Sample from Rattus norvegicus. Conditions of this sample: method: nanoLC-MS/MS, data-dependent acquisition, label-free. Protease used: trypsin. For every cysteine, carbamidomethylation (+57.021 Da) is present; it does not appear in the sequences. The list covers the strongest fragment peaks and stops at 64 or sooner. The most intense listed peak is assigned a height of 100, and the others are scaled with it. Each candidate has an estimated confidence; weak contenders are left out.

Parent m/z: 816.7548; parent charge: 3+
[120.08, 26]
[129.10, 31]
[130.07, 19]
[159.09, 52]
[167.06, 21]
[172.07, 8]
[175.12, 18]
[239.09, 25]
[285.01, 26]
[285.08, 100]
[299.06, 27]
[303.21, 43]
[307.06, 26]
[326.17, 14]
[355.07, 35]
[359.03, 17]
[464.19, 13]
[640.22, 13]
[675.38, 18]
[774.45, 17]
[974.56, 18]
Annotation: 175.12 = y1 +R | 303.21 = y2 +K | 675.38 = y6 | 774.45 = y7 +V | 974.56 = y9 +SI | 172.07 = b2 +GN | 120.08 = imm(F) | 159.09 = imm(W)
Peptide call: GNLDVDKLNGDWFSIVVASDKR, probable
Mods: none
Formula: C108H170N30O35
Error: -0.8 ppm
Bond coverage: 6 of 21
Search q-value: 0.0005
Precursor neutral mass: 2447.243 Da